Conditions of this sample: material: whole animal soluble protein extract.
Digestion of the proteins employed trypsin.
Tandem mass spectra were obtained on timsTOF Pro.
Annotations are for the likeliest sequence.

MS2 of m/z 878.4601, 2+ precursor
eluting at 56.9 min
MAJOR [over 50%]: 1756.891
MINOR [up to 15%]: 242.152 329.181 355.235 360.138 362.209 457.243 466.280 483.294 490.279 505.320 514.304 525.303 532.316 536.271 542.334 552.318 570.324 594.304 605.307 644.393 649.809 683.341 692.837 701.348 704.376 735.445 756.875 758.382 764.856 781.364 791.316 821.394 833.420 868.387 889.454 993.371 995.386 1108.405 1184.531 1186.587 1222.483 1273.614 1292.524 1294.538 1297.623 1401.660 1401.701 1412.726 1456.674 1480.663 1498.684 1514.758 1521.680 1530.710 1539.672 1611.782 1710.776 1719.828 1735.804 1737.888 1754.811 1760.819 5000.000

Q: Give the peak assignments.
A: 242.152 [b2]; 355.235 [b3]; 483.294 [b4]; 490.279 [y4]; 536.271 [y10-H2O 2+]; 542.334 [a5]; 552.318 [b5-H2O]; 570.324 [b5]; 605.307 [y5]; 692.837 [y13-NH3 2+]; 701.348 [y13 2+]; 704.376 [y6]; 889.454 [y8]; 1186.587 [y11]; 1273.614 [y12]; 1401.660 [y13]; 1514.758 [y14]

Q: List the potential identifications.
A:
1. LQLQSPEAGQVDFAPR (secure)
Probably co-isolated: TLFVAIDSDDEENER [z=2] - 362.209 [b3]; 532.316 [b5]; 791.316 [y6]; 993.371 [y8]; 1108.405 [y9]; 1292.524 [y11]